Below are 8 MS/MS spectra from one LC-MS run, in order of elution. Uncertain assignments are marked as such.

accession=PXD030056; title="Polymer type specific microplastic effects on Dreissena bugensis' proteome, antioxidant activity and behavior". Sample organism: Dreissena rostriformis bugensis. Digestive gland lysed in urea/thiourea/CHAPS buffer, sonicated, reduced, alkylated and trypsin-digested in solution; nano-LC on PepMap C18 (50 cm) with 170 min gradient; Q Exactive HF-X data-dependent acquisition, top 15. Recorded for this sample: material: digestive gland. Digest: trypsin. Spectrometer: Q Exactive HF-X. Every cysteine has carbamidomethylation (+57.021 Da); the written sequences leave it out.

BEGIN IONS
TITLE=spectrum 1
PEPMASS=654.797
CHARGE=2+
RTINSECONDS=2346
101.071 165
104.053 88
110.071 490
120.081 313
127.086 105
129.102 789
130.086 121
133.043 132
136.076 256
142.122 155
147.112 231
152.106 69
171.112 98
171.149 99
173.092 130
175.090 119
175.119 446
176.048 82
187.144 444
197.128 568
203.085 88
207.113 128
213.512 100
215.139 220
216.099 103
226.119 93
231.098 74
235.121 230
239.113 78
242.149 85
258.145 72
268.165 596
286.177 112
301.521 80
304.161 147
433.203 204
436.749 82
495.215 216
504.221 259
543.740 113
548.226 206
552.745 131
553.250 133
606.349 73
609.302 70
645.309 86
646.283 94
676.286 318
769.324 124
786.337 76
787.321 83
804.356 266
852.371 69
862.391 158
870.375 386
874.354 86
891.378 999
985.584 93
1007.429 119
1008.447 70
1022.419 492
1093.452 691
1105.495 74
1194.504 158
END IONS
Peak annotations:
ion	m/z
y7	891.378
y9	1093.452
b3-H2O	268.165
b2-H2O	197.128
y8	1022.419
y1	175.119
a2	187.144
y5	676.286
b2	215.139
y4	548.226
y3	433.203
Q immonium	101.071
y10	1194.504
y2	304.161
internal TA	173.092
internal AM-CO	175.090
b3	286.177
internal SQ	216.099
M immonium	104.053
internal AM	203.085
y7-NH3	874.354
y6-NH3	787.321
y6-H2O	786.337
Candidate sequences:
- LTAMSQQDEER with an M+1 precursor - almost certain
Modifications: none | Formula: C51H86N16O22S | Calculated monoisotopic mass: 1306.5823 Da | From protein: Mitochondrial import inner membrane translocase subunit (DPMN_011258, A0A9D4N080)

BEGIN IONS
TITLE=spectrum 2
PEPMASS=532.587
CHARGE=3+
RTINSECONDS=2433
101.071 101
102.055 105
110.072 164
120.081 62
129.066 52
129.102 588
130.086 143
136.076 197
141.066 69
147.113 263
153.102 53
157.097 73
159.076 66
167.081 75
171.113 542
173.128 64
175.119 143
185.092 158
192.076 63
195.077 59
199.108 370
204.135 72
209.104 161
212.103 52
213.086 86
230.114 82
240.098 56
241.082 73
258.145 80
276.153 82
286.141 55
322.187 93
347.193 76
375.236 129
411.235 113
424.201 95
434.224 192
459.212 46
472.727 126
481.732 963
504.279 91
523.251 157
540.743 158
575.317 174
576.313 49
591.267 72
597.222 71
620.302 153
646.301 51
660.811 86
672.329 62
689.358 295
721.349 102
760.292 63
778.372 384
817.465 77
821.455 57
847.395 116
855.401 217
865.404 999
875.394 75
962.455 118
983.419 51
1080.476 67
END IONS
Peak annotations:
ion	m/z
y6	689.358
Y immonium	136.076
y5	575.317
y1	175.119
y3	375.236
E immonium	102.055
a1	101.071
y4	504.279
y11-NH3++	660.811
a2	230.114
b2-NH3	241.082
b5-H2O	597.222
b6-H2O	760.292
y6-NH3	672.329
b2-H2O	240.098
Candidate sequences:
- QEQDNYKNAESLR with an M+1 precursor - almost certain
Modifications: none | Formula: C65H103N21O26 | Calculated monoisotopic mass: 1593.7383 Da | From protein: Paramyosin (DPMN_112278, A0A9D4QQI0)

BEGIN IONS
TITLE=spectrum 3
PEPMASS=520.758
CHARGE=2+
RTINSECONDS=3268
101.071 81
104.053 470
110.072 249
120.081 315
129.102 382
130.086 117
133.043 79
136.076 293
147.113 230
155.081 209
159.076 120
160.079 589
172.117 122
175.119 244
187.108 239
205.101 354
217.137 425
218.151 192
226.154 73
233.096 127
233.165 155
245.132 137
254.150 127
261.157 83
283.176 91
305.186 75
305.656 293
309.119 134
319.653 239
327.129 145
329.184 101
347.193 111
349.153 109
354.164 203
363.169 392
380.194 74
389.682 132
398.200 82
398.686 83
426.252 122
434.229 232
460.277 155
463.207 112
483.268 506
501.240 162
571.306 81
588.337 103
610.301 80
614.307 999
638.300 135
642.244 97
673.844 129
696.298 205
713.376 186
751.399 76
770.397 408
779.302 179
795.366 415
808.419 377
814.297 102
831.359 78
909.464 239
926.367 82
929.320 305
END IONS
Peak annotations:
ion	m/z
y6	614.307
y5	483.268
M immonium	104.053
y8	770.397
y1	175.119
y9++	434.229
y7	713.376
b4	327.129
b4-H2O	309.119
internal PGV	254.150
Candidate sequences:
- DGPGVMGPGPR with an M+1 precursor - almost certain
Modifications: none | Formula: C43H70N14O14S | Calculated monoisotopic mass: 1038.4917 Da | From protein: RRM domain-containing protein (DPMN_109978, A0A9D4KC28)

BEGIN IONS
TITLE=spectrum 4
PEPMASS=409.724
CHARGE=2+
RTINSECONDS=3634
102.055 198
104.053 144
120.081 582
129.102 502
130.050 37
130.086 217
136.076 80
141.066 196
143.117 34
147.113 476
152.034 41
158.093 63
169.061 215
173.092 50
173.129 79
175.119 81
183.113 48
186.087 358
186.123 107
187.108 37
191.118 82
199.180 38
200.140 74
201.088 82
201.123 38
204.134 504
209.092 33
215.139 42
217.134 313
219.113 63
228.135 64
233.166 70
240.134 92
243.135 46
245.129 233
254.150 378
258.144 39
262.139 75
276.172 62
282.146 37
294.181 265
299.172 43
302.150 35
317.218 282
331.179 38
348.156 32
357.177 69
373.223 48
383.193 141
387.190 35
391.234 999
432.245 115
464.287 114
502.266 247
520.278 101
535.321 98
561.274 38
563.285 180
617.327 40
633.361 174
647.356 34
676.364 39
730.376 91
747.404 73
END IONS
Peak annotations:
ion	m/z
y3	391.234
F immonium	120.081
y1-H2O	129.102
y1	147.113
b2	186.087
internal PF-CO	217.134
y2	294.181
y4-H2O	502.266
internal PF	245.129
y1-NH3	130.086
b2-NH3	169.061
E immonium	102.055
y5	633.361
y4	520.278
y6-NH3	730.376
internal NL-CO	200.140
y6	747.404
internal NLE	357.177
internal NL	228.135
a2	158.093
y2-H2O	276.172
y3-H2O	373.223
internal LE	243.135
b3	299.172
internal LE-CO	215.139
b3-NH3	282.146
Candidate sequences:
- ANLEPFK - almost certain
Modifications: none | Formula: C38H59N9O11 | Calculated monoisotopic mass: 817.4334 Da | From protein: KY-like immunoglobulin-like domain-containing protein (DPMN_098605, A0A9D4LCH7)

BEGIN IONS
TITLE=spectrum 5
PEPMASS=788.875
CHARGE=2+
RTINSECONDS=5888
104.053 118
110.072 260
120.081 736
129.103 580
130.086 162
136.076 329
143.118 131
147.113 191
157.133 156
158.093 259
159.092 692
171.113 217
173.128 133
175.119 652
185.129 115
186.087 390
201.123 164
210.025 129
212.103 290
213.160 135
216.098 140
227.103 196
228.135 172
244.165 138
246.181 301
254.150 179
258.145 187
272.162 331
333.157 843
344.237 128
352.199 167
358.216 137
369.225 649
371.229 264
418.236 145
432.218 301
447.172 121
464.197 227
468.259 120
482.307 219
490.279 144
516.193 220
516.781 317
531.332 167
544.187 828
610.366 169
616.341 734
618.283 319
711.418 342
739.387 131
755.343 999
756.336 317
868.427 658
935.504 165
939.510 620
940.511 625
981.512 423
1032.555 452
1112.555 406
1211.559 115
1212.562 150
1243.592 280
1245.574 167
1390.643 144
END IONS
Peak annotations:
ion	m/z
y6	755.343
b3	333.157
F immonium	120.081
y7	868.427
y1	175.119
y8	981.512
y9	1112.555
b2	186.087
y5	618.283
y3	432.218
y10	1243.592
H immonium	110.072
a2	158.093
b4	464.197
y11	1390.643
internal MLI	358.216
b4-NH3	447.172
M immonium	104.053
Candidate sequences:
- NAFMMLIHADQER with an M+1 precursor - almost certain
Modifications: none | Formula: C67H106N20O20S2 | Calculated monoisotopic mass: 1574.7334 Da | From protein: Coatomer subunit beta (DPMN_050297, A0A9D4HM55)

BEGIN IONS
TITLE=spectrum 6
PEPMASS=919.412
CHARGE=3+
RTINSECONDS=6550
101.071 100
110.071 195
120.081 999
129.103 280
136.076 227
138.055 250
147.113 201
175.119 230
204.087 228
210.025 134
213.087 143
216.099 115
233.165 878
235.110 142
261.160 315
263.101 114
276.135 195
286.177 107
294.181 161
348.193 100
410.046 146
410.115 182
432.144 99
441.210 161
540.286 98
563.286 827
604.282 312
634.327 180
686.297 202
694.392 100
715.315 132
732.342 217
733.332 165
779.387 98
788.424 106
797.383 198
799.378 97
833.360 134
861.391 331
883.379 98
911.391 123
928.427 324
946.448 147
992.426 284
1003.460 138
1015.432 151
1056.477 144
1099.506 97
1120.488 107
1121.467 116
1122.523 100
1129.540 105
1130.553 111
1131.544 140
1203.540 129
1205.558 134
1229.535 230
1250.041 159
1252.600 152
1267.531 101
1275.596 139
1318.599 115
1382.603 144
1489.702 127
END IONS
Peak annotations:
ion	m/z
F immonium	120.081
a2	233.165
y6	861.391
b8-H2O	928.427
b2	261.160
y4	604.282
y7	992.426
y1-H2O	129.103
Y immonium	136.076
y5	732.342
y1	147.113
y6-CH4SO	797.383
H immonium	110.071
internal FQ	276.135
y2	294.181
y3	441.210
b8	946.448
y10	1382.603
b12	1275.596
b9	1003.460
b7	833.360
y5-NH3	715.315
b14	1489.702
internal TN	216.099
y8	1120.488
y9	1267.531
Q immonium	101.071
y4-CH4SO	540.286
Candidate sequences:
- FLACSTH(ox)LGGTNVDFQMEQYM(ox)FK - about even

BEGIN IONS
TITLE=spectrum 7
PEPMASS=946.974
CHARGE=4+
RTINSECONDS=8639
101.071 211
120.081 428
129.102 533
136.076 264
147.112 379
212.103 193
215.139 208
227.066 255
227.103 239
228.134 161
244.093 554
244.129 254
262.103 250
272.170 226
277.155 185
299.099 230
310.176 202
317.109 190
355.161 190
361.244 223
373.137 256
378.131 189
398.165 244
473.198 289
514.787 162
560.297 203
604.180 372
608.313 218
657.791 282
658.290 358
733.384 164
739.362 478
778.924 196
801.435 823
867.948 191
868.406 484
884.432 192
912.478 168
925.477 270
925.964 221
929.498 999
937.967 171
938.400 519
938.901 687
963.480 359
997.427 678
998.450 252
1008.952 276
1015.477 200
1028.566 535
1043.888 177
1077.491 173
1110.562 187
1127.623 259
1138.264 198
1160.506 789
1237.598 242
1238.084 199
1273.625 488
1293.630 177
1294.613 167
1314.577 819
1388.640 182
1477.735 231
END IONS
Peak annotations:
ion	m/z
y1-H2O	129.102
y20+++	739.362
y1	147.112
Y immonium	136.076
y22++	1237.598
a2	101.071
y2	310.176
b4	355.161
y9	1077.491
y16++	937.967
Candidate sequences:
- AGPEVTNALTIMIEENGGLDKIEALQGHEN(deam)ETVYK - about even
- AGPEVTNALTIMIEENGGLDKIEALQGHENETVYK with an M+1 precursor - less likely
The extra dalton could be deamidation or an isotope peak.

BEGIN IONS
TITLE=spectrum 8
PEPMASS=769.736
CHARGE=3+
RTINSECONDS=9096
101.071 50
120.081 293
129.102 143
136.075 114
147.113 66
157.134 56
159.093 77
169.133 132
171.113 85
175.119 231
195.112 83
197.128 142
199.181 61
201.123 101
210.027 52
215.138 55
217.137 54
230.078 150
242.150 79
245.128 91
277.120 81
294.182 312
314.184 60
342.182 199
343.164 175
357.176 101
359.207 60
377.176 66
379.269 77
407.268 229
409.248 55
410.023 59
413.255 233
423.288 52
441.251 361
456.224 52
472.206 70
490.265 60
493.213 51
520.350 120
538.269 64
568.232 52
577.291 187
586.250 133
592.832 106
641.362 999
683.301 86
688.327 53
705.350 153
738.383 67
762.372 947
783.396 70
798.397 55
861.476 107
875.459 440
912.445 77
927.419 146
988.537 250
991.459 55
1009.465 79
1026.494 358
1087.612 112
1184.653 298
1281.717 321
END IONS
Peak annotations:
ion	m/z
y12++	641.362
y7	762.372
y8	875.459
internal PPFV	441.251
b9	1026.494
y12	1281.717
internal VPP	294.182
y11	1184.653
F immonium	120.081
y9	988.537
internal PPVI	407.268
internal PPF	342.182
y5	577.291
b3	343.164
y6	705.350
b2	230.078
b8	927.419
y1-H2O	129.102
internal VP	197.128
b5	586.250
internal VP-CO	169.133
internal PPVIL	520.350
y10	1087.612
y16++	861.476
y11++	592.832
internal SL	201.123
internal PF	245.128
b6	683.301
internal LG	171.113
internal PP	195.112
b9-NH3	1009.465
b4	472.206
y1	147.113
y3	377.176
internal PF-CO	217.137
y6-NH3	688.327
b5-H2O	568.232
internal NPPF	456.224
Q immonium	101.071
Candidate sequences:
- NDLENPPFVPPVILGQSLS(fo)DK - more likely than not
- NDLENPPFVPPVILGQS(fo)LSDK - less likely
Localization is not certain.
From protein: P-type domain-containing protein (DPMN_025947, A0A9D4LRZ4)